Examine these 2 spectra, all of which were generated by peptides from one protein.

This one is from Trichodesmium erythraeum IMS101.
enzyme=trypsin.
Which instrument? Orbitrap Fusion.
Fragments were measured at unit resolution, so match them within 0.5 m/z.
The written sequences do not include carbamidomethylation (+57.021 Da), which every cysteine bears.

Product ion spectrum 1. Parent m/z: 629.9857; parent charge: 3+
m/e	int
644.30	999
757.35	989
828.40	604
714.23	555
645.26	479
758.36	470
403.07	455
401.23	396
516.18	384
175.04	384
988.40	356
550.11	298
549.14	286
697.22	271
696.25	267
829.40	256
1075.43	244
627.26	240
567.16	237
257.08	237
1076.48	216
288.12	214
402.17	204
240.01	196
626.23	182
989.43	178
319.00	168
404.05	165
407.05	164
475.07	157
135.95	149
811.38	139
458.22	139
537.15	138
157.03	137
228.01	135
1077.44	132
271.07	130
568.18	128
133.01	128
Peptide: QQYFFVSCALQDILR
Confidence in the match: 0.99
Fragment annotation:
- y5, 644.30
- y6, 757.35
- y7, 828.40
- b5, 714.23
- y5 13C, 645.26
- y6 13C, 758.36
- b3-NH3, 403.07
- y3, 401.23
- y4, 516.18
- y1, 175.04
- y8, 988.40
- b4-NH3, 550.11
- b4-H2O, 549.14
- b5-NH3, 697.22
- b5-H2O, 696.25
- y7 13C, 829.40
- y9, 1075.43
- y5-NH3, 627.26
- b4, 567.16
- b2, 257.08
- y2, 288.12
- b2-NH3, 240.01
- y5-H2O, 626.23
- y8 13C, 989.43
- b3-NH3 13C, 404.05
- imm(Y), 135.95
- y7-NH3, 811.38
- y1-H2O, 157.03
- y2-NH3, 271.07

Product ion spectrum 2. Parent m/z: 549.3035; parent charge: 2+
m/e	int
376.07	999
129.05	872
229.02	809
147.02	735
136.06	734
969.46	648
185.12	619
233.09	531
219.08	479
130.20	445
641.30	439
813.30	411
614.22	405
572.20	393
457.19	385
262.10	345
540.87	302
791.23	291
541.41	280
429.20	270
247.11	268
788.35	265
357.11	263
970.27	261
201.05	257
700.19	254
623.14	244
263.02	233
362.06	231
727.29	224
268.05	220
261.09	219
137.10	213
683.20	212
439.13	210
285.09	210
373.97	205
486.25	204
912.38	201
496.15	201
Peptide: KGVLQDFYK
Confidence in the match: 0.99
Fragment annotation:
- y1-H2O, 129.05
- y1, 147.02
- imm(Y), 136.06
- y8, 969.46
- b6, 641.30
- y6, 813.30
- y4, 572.20
- y3, 457.19
- b7, 788.35
- y8 13C, 970.27
- y5, 700.19
- b3-NH3, 268.05
- y5-NH3, 683.20
- y3-H2O, 439.13
- b3, 285.09
- y7, 912.38

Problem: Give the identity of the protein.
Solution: Alpha-1,4 glucan phosphorylase (Tery_3694, Q10YB9).

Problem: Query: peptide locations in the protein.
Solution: QQYFFVSCALQDILR (304-318), KGVLQDFYK (466-474).

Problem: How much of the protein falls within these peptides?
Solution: 24 of its 849 residues (3%).